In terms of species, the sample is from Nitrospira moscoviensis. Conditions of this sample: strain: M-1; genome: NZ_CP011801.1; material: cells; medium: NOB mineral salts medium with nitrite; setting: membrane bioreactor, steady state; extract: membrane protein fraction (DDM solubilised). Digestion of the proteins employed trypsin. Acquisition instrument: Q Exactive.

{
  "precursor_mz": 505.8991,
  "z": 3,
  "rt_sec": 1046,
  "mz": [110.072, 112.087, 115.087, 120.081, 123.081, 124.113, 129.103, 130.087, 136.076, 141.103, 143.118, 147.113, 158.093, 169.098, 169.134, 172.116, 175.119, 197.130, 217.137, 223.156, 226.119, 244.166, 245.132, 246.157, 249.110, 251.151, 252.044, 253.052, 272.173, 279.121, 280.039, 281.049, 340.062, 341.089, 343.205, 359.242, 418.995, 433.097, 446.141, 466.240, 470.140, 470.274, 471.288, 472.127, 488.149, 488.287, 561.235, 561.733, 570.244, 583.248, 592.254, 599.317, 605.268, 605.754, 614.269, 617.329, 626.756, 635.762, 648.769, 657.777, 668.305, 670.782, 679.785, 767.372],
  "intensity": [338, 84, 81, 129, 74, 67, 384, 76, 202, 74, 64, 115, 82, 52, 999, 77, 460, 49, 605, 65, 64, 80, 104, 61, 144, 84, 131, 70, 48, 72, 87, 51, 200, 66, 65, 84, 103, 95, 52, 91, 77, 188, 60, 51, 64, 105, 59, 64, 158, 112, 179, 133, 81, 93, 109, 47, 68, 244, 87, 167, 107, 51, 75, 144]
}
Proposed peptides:
1) LMGGTTTAQEEIAR, carrying a calcium ion in place of two protons (+37.947 Da) at an undetermined site	0.40
Measured neutral mass: 1514.675 Da
Annotation:
- 175.119: y1+ +R
- 246.157: y2+ +A
- 359.242: y3+ +I
- 488.287: y4+ +E
- 245.132: b2+ +LM
- 158.093: y1-NH3+
- 470.274: y4-H2O+
- 217.137: a2+
- 112.087: imm(R-NH3)